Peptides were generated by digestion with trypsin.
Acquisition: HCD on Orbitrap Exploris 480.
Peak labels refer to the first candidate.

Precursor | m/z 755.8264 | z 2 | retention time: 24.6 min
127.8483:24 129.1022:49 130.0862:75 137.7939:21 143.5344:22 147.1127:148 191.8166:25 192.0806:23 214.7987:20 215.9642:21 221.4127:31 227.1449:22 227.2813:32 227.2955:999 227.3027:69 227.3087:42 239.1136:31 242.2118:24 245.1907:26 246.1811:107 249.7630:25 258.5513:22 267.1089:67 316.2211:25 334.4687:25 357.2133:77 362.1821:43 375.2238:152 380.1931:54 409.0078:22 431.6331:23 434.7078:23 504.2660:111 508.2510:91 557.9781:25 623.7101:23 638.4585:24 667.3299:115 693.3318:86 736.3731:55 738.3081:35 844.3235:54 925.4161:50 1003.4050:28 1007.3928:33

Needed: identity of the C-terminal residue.
Lysine, symbol K.

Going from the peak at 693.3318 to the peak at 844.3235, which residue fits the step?
Gap: 150.9917 | Match: cysteine (C) with trioxidation | Residue mass: 150.9939

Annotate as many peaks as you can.
- 147.1127: y1
- 246.1811: y2
- 375.2238: y3
- 504.2660: y4
- 667.3299: y5
- 1003.4050: y8
- 267.1089: b2
- 380.1931: b3
- 508.2510: b4
- 693.3318: b6
- 844.3235: b7
- 1007.3928: b8
- 129.1022: y1-H2O
- 130.0862: y1-NH3
- 357.2133: y3-H2O
- 362.1821: b3-H2O
- 239.1136: a2

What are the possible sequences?
HELQANC[Trioxidation]YEEVK [90%]

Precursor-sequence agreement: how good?
With a calculated m/z of 755.8276, the error comes to -1.5 ppm.

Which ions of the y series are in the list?
y1, y2, y3, y4, y5 and y8.

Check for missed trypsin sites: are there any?
Count: 0.